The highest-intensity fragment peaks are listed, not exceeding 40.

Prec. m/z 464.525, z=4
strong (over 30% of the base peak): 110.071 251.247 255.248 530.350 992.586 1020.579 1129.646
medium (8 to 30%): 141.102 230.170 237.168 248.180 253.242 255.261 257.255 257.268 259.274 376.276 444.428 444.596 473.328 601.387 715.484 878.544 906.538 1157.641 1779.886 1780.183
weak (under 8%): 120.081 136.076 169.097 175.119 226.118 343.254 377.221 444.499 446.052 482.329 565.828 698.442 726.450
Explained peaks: 376.276 y1 +K(tmt), 473.328 y2 +P, 237.168 y2 2+, 530.350 y3 +G, 601.387 y4 +A, 698.442 y5 +P, 343.254 b1 +(tmt)-L, 906.538 b5, 1020.579 b6 +N, 1157.641 b7 +H, 482.329 b2-NH3, 726.450 b4-NH3, 878.544 a5, 992.586 a6, 1129.646 a7, 141.102 internal PA-CO, 169.097 internal PA, 226.118 internal PAG, 110.071 immonium H, 120.081 immonium F, 136.076 immonium Y, 230.170 cleaved tag
Best candidate: (tmt)-LRPFYNHPAGPK(tmt)
Chance of being right: 0.99
Theoretical neutral mass: 1854.0670 Da | Bonds covered: 8 of 11 | Protein's organism: Cyprinodon variegatus | Precursor neutral mass: 1854.071 Da | Stretches of unproven order: R2-Y5

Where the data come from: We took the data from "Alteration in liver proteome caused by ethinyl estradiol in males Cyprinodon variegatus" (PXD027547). The analysed material came from Cyprinodon variegatus. Sample details: run type: fraction series; material: liver; sex: male; TMT mix: 5 ethinyl estradiol 100 ng/L pools and 5 solvent control (DMSO) pools; time: 7 days exposure. Proteins were digested with trypsin. Data were collected on LTQ Orbitrap Elite.